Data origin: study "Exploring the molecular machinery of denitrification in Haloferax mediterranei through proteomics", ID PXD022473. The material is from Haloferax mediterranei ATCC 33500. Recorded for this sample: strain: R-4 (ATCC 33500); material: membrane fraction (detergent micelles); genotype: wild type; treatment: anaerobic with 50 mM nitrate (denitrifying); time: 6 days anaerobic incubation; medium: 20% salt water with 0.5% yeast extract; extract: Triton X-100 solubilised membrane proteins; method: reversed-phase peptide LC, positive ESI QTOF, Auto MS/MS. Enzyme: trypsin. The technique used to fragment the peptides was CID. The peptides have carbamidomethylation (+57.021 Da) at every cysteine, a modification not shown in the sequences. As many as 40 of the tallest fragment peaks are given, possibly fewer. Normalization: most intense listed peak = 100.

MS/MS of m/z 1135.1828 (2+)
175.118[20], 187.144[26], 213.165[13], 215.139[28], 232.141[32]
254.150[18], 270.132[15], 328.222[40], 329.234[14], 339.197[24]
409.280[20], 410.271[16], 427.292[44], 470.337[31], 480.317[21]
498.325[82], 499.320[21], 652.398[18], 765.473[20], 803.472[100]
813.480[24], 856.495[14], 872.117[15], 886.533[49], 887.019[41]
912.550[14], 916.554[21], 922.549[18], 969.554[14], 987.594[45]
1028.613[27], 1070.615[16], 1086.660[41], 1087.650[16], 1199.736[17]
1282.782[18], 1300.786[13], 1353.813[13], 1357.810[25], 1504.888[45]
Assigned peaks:
803.472 y7
498.325 b5
886.533 y17(2+)
1504.888 y14
987.594 y9
427.292 b4
1086.660 y10
328.222 b3
232.141 y2
215.139 b2
187.144 a2
1357.810 y13
480.317 b5-H2O
916.554 y8
175.118 y1
409.280 b4-H2O
765.473 b8
1282.782 b13
1199.736 y11
1070.615 b11
912.550 b9
969.554 b10
1300.786 y12
1353.813 b14
Top hit: TLLVAPAVFGTLVAIPTFLIGR
Estimated confidence: near certain, 99%
Also possible: none in contention
PTMs: none
Chemical formula: C110H181N25O26
Monoisotopic mass: 2268.3610 Da
Precursor error: -4.4 ppm
Intensity explained: 70%
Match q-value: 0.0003